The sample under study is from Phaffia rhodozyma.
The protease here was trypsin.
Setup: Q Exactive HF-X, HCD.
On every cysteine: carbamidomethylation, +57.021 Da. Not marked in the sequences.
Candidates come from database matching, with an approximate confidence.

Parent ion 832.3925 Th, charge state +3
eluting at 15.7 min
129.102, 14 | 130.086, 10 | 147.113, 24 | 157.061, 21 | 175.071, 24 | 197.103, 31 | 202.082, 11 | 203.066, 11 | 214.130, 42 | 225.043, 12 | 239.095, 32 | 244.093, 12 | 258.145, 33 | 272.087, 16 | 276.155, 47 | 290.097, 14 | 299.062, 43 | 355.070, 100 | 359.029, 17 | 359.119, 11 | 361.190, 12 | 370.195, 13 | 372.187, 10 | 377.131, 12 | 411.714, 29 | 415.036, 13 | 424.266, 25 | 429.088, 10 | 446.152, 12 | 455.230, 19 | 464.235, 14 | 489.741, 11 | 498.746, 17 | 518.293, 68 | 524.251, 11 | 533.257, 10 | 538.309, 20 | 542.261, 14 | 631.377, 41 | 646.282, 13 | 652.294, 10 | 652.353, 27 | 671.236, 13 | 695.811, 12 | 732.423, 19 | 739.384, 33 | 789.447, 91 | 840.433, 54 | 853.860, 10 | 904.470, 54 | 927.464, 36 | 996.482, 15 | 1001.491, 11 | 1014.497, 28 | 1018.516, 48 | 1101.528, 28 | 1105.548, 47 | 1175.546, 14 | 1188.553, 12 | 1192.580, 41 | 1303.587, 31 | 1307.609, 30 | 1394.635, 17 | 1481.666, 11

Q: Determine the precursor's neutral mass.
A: 2494.156 Da; that is (m/z − 1.00728) times 3.

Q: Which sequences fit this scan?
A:
* GRPINNSTSSSSDSSNDGTLK[GG]EK (prob. 99%)

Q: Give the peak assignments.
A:
129.102,y1-H2O
130.086,y1-NH3
147.113,y1
157.061,int SS-H2O
175.071,int SS
197.103,b2-NH3
202.082,int NS
203.066,int SD
214.130,b2
258.145,y2-H2O
272.087,int SSD-H2O
276.155,y2
290.097,int SSD
361.190,b7-H2O 2+
370.195,b7 2+
372.187,int K[GG]E
377.131,int SSSD
411.714,b8-H2O 2+
424.266,b4
455.230,b9-H2O 2+
464.235,b9 2+
498.746,b10-H2O 2+
518.293,y3
538.309,b5
542.261,b11-H2O 2+
631.377,y4
652.294,b13 2+
652.353,b6
695.811,b14 2+
732.423,y5
739.384,b7
789.447,y6
840.433,b8
853.860,b17 2+
904.470,y7
927.464,b9
996.482,b10-H2O
1001.491,y8-NH3
1014.497,b10
1018.516,y8
1101.528,b11
1105.548,y9
1175.546,y10-NH3
1188.553,b12
1192.580,y10
1303.587,b13
1307.609,y11
1394.635,y12
1481.666,y13

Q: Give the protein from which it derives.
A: Inorganic phosphate transporter (A0A0F7SEH5), residues 33 to 55.